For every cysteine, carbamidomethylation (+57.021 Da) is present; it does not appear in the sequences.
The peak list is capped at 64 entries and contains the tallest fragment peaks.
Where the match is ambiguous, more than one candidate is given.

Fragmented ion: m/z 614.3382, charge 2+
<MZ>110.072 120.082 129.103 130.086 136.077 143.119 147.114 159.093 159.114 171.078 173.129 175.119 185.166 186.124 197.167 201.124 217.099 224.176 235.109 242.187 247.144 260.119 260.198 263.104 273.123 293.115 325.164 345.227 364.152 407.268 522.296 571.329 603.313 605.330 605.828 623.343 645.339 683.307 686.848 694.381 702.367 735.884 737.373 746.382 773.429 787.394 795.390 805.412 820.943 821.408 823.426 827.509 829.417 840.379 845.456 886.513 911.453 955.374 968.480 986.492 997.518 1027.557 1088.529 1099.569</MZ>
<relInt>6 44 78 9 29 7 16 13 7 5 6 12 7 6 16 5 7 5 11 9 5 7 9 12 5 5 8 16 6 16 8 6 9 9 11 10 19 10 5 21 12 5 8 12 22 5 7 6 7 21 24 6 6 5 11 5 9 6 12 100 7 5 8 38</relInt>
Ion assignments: 147.114 y(1) +K | 260.198 y(2) +L | 407.268 y(3) +F | 522.296 y(4) +D | 623.343 y(5) +T | 694.381 y(6) +A | 823.426 y(7) +E | 986.492 y(8) +Y | 1099.569 y(9) +I | 242.187 b(2) +KI | 605.330 b(5) +YEA | 821.408 b(7) +TD | 968.480 b(8) +F | 129.103 y(1)-H2O | 130.086 y(1)-NH3 | 805.412 y(7)-H2O | 224.176 b(2)-H2O | 605.828 prec-NH3++ | 235.109 internal-DF-CO | 263.104 internal-DF | 293.115 internal-YE | 364.152 internal-YEA | 120.082 immonium F | 136.077 immonium Y
Leading candidate: KIYEATDFLK
Posterior probability: 99%
Elemental formula: C58H90N12O17 | Calculated mass: 1226.6547 Da | Precursor mass error: +5.8 ppm | Matched intensity: 60% | Bond coverage: 9 of 9 | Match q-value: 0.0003 | Observed mass: 1226.662 Da | Residues the ladder does not order: none

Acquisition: The digestion used trypsin. Recorded with HCD fragmentation (instrument: Orbitrap Fusion Lumos).